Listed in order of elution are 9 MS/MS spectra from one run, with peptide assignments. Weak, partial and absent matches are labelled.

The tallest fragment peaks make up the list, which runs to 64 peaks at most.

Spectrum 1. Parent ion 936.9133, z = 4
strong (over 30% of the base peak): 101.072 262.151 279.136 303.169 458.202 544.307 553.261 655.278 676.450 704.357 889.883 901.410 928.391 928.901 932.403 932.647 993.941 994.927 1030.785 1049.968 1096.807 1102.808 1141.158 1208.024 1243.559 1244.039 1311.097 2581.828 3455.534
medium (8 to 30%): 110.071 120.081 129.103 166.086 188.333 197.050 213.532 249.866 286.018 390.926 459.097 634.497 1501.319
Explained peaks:
mz,ion
262.151,y2
553.261,y9++
901.410,y16++
993.941,y18++
1208.024,y21++
1243.559,y22++
655.278,b6
932.403,precursor-NH3++++
458.202,internal NSQQ
101.072,immonium Q
110.071,immonium H
932.647,precursor-NH3++++ isotope
Possible identities: {"STHNSQATDTSQANWQGQQHGSSAENSQQKEESR as its M+1 isotope": "uncertain"}

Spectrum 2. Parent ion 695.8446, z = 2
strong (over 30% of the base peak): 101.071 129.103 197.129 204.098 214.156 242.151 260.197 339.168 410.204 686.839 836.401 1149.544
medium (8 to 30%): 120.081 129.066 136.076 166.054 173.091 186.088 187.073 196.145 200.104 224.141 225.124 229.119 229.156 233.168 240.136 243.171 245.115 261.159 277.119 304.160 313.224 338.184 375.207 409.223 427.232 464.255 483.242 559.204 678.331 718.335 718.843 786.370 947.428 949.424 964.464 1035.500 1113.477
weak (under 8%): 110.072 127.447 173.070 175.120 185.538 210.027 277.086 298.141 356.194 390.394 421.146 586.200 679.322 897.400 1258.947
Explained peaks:
mz,ion
260.197,y2
678.331,y6
836.401,y8
964.464,y9
1035.500,y10
1149.544,y11
242.151,b2
356.194,b3
427.232,b4
243.171,y2-NH3
947.428,y9-NH3
224.141,b2-H2O
225.124,b2-NH3
338.184,b3-H2O
339.168,b3-NH3
409.223,b4-H2O
410.204,b4-NH3
1113.477,b11-H2O
101.071,a1
214.156,a2
686.839,precursor-H2O++
186.088,internal NA
200.104,internal AQ
Possible identities: {"QINAQGTSDSEKL": "secure"}

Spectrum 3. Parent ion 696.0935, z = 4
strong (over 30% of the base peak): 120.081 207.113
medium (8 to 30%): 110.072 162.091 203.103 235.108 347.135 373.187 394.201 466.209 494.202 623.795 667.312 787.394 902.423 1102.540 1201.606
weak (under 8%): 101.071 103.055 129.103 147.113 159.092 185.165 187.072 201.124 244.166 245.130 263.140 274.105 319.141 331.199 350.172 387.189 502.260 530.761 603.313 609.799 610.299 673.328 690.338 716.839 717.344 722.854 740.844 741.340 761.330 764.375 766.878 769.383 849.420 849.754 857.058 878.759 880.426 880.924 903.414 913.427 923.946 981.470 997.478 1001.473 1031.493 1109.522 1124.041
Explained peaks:
mz,ion
147.113,y1
244.166,y2
331.199,y3
502.260,y5
603.313,y6
690.338,y7
787.394,y8
394.201,y8++
902.423,y9
1102.540,y11
1201.606,y12
981.470,y19++
1124.041,y22++
849.420,y25+++
235.108,b2
740.844,b14++
997.478,b19++
878.759,b26+++
129.103,y1-H2O
769.383,y8-H2O
207.113,a2
187.072,internal GE
201.124,internal LS
274.105,internal SGE
387.189,internal SGEL
101.071,immonium Q
110.072,immonium H
120.081,immonium F
741.340,b14++ isotope
849.754,y25+++ isotope
Possible identities: {"FSGELSVVHSDGQHVVTVDPSTGNSPK as its M+1 isotope": "secure"}

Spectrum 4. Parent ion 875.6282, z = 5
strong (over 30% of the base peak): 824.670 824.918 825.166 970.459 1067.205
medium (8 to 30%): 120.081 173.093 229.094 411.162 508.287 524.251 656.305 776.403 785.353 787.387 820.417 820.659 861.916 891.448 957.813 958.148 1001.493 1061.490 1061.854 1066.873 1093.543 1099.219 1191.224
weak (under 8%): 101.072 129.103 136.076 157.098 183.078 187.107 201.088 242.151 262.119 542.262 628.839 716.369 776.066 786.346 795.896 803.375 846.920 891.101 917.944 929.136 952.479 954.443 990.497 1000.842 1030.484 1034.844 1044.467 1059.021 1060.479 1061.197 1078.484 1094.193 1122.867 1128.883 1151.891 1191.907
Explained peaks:
mz,ion
508.287,y4
970.459,y8
861.916,y15++
891.101,y23+++
957.813,y25+++
1000.842,y26+++
1066.873,y28+++
1099.219,y29+++
201.088,b2
542.262,b6
656.305,b7
803.375,b8
1078.484,b11
183.078,b2-H2O
411.162,b5-H2O
524.251,b6-H2O
785.353,b8-H2O
786.346,b8-NH3
1060.479,b11-H2O
173.093,a2
229.094,internal GGN
101.072,immonium Q
120.081,immonium F
136.076,immonium Y
958.148,y25+++ isotope
1061.490,b11-H2O isotope
1067.205,y28+++ isotope
Possible identities: {"EAGGNLNFTSSPPTESLEQANLHKQPGIDNQKPYSDVFSR as its M+1 isotope": "uncertain", "EAGGNLNFTSSPPTESLEQANLHKQ[Deamidated]PGIDNQKPYSDVFSR": "outside chance", "EAGGNLNFTSSPPTESLEQANLHKQPGIDN[Deamidated]QKPYSDVFSR": "outside chance"}

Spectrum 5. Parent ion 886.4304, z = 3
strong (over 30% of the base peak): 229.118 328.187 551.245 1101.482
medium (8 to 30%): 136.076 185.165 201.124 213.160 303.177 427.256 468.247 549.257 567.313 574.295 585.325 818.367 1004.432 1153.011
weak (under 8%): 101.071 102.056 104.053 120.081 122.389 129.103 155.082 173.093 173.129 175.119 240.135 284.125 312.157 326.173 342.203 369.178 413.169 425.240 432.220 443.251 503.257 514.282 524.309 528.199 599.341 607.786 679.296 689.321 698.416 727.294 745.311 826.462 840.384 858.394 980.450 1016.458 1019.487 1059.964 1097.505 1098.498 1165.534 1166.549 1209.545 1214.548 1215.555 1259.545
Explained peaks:
mz,ion
175.119,y1
303.177,y3
432.220,y4
503.257,y5
574.295,y6
689.321,y7
818.367,y8
1004.432,y10
1101.482,y11
551.245,y11++
607.786,y12++
229.118,b2
328.187,b3
427.256,b4
514.282,b5
585.325,b6
698.416,b7
826.462,b9
567.313,b6-H2O
201.124,a2
155.082,internal PG
185.165,internal LV-CO
213.160,internal LV
284.125,internal PGE
413.169,internal PGEE
102.056,immonium E
Possible identities: {"DLVVSAIGAAENSNTLPGEEDAAEGAR as its M+1 isotope": "probable"}

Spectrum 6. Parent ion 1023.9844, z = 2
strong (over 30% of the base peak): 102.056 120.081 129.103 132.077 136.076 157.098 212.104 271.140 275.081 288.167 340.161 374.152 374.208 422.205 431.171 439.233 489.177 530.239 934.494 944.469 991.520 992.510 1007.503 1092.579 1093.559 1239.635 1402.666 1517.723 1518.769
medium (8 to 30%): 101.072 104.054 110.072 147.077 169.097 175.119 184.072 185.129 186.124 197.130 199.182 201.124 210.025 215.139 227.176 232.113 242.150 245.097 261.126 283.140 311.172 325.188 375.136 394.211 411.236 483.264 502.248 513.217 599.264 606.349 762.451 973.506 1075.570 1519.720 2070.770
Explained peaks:
mz,ion
606.349,y5
762.451,y6
934.494,y8
991.520,y9
1239.635,y11
1517.723,y13
157.098,b2
271.140,b3
431.171,b4
530.239,b5
102.056,y1-H2O
215.139,y2-H2O
973.506,y9-H2O
513.217,b5-NH3
129.103,a2
374.152,internal VNC[Carbamidomethyl]
374.208,internal PYL
375.136,internal C[Carbamidomethyl]VD
489.177,internal NC[Carbamidomethyl]VD
120.081,immonium F
136.076,immonium Y
Possible identities: {"GVNC[Carbamidomethyl]VDYFTGGDRPYLIT": "secure"}

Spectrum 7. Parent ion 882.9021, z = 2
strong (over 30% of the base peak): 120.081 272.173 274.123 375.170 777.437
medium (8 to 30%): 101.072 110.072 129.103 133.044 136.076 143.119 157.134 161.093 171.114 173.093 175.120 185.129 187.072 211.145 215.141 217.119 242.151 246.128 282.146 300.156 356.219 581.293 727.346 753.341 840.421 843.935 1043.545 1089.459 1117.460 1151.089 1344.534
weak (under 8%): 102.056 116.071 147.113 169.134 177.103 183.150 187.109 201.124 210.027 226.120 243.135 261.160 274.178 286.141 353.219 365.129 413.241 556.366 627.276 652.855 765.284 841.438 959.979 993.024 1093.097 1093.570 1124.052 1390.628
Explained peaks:
mz,ion
161.093,y2
274.178,y3
1390.628,y14
274.123,b2
375.170,b3
727.346,b7
840.421,b8
1344.534,b13
133.044,a1
246.128,a2
282.146,internal PPS
286.141,internal LDG
300.156,internal ALD
365.129,internal C[Carbamidomethyl]GF
581.293,internal PPSALD
120.081,immonium F
Possible identities: {"C[Carbamidomethyl]LTPPSALDGDC[Carbamidomethyl]GFLAA": "favoured"}

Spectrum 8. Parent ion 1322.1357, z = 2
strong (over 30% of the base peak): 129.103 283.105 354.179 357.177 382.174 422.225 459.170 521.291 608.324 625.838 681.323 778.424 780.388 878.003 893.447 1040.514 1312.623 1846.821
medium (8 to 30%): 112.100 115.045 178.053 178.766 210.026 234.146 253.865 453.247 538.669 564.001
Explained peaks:
mz,ion
234.146,y2
422.225,y4
521.291,y5
608.324,y6
778.424,y8
893.447,y9
1040.514,y10
382.174,b5-NH3
780.388,b9-NH3
1846.821,b19-H2O
129.103,a2
1312.623,precursor-H2O++
357.177,internal GAVE
Possible identities: {"VGNGAVEGLGMNDSTSLFDGLSVTSSK as its M+1 isotope": "uncertain", "VGNGAVEGLGMN[Deamidated]DSTSLFDGLSVTSSK": "outside chance"}

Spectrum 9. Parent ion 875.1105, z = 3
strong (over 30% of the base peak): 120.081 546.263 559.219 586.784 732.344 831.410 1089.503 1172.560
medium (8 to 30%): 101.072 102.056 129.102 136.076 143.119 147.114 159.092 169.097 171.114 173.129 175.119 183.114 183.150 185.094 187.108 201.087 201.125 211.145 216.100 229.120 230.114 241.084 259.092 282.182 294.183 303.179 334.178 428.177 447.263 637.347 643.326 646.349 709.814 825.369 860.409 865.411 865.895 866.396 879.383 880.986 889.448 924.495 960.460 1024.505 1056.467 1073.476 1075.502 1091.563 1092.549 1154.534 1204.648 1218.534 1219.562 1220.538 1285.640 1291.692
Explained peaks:
mz,ion
175.119,y1
303.179,y2
546.263,y4
732.344,y5
831.410,y6
960.460,y7
1089.503,y8
1218.534,y9
211.145,b2
282.182,b3
1091.563,b9
1204.648,b10
1291.692,b11
646.349,b11++
637.347,b11-H2O++
183.150,a2
101.072,immonium Q
102.056,immonium E
120.081,immonium F
136.076,immonium Y
159.092,immonium W
Possible identities: {"IPALYKEEFISIEEEVWNEQR as its M+1 isotope": "secure"}

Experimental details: The sample under study is from Marchantia polymorpha. Proteins were subjected to digestion with trypsin. Setup: Q Exactive, HCD.